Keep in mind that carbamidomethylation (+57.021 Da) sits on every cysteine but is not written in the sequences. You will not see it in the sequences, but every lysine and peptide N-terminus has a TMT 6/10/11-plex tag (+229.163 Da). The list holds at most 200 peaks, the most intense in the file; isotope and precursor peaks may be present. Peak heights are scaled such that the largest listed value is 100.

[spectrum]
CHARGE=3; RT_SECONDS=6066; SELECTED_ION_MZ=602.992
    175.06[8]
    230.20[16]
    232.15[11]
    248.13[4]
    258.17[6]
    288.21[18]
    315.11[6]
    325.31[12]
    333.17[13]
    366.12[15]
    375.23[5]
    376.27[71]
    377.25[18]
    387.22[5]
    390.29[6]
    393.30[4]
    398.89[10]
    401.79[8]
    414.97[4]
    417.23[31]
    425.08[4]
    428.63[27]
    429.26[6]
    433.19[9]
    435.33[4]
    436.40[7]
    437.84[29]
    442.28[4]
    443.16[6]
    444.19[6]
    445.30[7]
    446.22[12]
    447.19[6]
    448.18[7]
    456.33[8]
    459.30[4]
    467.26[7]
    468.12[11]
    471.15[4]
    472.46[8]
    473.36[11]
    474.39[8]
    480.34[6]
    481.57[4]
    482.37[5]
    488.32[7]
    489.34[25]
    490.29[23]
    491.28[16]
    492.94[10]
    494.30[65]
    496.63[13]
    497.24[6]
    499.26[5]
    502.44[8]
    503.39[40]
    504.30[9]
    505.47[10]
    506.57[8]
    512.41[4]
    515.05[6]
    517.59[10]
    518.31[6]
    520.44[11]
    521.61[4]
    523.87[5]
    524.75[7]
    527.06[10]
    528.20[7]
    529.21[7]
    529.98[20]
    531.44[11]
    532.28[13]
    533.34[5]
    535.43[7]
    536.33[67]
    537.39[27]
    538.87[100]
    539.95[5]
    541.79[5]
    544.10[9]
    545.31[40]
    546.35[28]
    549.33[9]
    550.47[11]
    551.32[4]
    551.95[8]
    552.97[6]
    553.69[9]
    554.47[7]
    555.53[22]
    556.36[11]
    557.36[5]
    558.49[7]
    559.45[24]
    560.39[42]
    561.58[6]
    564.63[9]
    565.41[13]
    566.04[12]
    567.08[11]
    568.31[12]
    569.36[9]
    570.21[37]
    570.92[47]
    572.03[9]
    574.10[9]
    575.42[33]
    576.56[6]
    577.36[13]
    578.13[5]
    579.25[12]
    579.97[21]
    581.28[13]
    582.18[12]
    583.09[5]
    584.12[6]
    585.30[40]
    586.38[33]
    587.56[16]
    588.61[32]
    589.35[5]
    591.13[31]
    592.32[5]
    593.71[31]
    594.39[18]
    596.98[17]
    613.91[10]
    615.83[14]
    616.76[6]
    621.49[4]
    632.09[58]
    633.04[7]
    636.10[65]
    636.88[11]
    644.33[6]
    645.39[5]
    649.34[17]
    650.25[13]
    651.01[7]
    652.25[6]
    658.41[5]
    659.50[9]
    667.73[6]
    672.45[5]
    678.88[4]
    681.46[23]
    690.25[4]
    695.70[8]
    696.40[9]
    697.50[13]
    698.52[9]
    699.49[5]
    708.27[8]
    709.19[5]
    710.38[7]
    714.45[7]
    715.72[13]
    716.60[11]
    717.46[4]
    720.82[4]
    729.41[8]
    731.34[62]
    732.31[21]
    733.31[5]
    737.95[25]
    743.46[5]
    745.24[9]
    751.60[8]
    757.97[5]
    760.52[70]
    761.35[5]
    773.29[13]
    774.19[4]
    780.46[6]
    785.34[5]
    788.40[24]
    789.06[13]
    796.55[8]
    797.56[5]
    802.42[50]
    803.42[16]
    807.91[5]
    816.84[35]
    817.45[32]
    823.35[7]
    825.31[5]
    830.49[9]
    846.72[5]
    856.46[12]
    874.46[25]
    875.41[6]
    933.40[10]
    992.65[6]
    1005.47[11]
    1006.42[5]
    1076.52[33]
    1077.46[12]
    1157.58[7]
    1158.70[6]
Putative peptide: LLGMETMAWQEIR 0.90
Modifications: only the fixed ones | Elemental formula: C77[13C]4H132N19[15N]O22S2 | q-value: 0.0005 | Measured neutral mass: 1805.954 Da
Peaks accounted for: y1 = 175.06, y2 = 288.21, y6++ = 401.79, y3 = 417.23, b6++ = 437.84, b2 = 456.33, y7++ = 467.26, b7-H2O++ = 494.30, b7++ = 503.39, b8++ = 538.87, y4 = 545.31, b9++ = 632.09, b4 = 644.33, y5 = 731.34, y5 iso1 = 732.31, b11++ = 760.52, y6 = 802.42, y6 iso1 = 803.42, b12++ = 816.84, b6-H2O = 856.46, b6 = 874.46, b6 iso1 = 875.41, y7 = 933.40, b7 = 1005.47, b7 iso1 = 1006.42, b8 = 1076.52, b8 iso1 = 1077.46

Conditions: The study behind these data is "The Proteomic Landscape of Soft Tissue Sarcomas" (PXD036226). Organism of origin: Homo sapiens. The digestion used trypsin. Mass spectrometer Orbitrap Fusion Lumos, fragmentation CID. The fragment scans are low resolution (about ±0.5 m/z).